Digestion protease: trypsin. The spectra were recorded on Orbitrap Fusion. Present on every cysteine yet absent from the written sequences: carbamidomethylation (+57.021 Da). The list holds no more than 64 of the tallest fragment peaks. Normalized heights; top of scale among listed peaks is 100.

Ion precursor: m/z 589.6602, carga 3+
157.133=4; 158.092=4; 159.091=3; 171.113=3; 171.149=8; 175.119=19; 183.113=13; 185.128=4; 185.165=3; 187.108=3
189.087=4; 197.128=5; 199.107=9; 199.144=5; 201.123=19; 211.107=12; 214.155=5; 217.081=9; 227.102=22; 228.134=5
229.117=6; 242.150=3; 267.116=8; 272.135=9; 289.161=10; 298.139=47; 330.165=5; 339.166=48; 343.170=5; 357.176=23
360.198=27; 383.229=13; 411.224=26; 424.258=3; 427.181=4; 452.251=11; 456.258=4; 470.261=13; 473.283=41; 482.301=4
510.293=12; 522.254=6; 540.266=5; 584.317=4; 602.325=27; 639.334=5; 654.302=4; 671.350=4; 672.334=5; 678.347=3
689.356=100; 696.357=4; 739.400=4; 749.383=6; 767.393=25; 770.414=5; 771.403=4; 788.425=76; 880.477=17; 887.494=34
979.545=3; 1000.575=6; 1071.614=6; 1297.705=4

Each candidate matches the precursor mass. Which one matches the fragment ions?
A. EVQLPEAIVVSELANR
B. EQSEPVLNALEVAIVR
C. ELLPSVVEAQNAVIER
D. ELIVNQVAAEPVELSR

A
Ion matches (b and y): 18 for A, 1 for B, 1 for C and 1 for D.

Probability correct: 0.99
Peak annotations:
689.356	y6
788.425	y7
339.166	b3-H2O
298.139	int(PEA)
473.283	y4
887.494	y8
360.198	y3
602.325	y5
411.224	int(LPEA)
767.393	b7
357.176	b3
227.102	int(PE)
201.123	a2
175.119	y1
880.477	b8
470.261	b4
510.293	int(PEAIV)
211.107	b2-H2O
452.251	b4-H2O
289.161	y2
217.081	int(SE)
199.107	int(PE-CO)
272.135	y2-NH3
171.149	int(VV-CO)
749.383	b7-H2O
1071.614	y10
1000.575	y9
229.117	b2
199.144	int(VV)
343.170	y3-NH3
672.334	y6-NH3
228.134	int(VQ)
770.414	y7-H2O
330.165	int(SEL)
214.155	int(QL-CO)
185.128	int(AI)
671.350	y6-H2O
189.087	int(SE-CO)
739.400	a7
456.258	y4-NH3
1297.705	y12
696.357	b6
158.092	y1-NH3
771.403	y7-NH3
584.317	y5-H2O
157.133	int(AI-CO)
979.545	b9
678.347	b6-H2O
187.108	int(VS)
242.150	int(QL)